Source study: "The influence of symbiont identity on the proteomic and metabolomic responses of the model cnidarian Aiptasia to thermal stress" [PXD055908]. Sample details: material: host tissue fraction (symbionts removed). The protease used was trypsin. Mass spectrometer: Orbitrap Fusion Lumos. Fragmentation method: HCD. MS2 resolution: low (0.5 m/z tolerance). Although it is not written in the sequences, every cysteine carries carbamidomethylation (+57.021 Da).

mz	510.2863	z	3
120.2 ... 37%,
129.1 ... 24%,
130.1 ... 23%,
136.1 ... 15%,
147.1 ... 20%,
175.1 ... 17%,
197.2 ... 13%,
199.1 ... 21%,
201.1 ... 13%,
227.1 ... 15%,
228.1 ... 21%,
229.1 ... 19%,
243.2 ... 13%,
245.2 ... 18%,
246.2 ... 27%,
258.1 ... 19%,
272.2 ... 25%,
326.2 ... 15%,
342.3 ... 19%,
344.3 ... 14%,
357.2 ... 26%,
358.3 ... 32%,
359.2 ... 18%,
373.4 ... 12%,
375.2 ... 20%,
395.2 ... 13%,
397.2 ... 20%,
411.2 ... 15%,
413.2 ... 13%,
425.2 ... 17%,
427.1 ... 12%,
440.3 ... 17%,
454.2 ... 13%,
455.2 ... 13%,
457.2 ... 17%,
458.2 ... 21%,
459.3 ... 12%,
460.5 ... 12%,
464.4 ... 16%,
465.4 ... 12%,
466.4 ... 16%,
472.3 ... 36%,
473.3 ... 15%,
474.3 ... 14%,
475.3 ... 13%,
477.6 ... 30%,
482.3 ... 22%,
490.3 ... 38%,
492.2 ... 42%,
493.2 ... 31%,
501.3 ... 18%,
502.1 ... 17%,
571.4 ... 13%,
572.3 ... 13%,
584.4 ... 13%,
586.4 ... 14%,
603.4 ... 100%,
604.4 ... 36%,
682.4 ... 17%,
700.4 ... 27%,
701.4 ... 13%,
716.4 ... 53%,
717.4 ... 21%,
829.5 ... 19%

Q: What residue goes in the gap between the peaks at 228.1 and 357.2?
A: Observed 129.1, residue mass 129.0, matched to glutamate (E).

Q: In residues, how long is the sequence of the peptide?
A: Its length is 13 residues.

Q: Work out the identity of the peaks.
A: y1-18 (129.1), y1 (147.1), b2 (228.1), y2 (246.2), b3 (357.2), y3-17 or y6^2 (358.3), y3 (375.2), b4-18 (440.3), b4 (458.2), y4-18 (472.3), y4-18+i (473.3), y4 (490.3), b5 (571.4), y5 (603.4), y5+i (604.4), b6 (700.4), b6+i (701.4), y6 (716.4), y6+i (717.4), y7 (829.5)

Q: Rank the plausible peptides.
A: {"VQETLELILDEVK": "99%"}

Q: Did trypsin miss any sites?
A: None were missed.

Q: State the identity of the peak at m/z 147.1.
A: The m/z 147.1 peak is y1, meaning the last residue (K), charge 1+.

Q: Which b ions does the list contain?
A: b2, b3, b4, b5 and b6.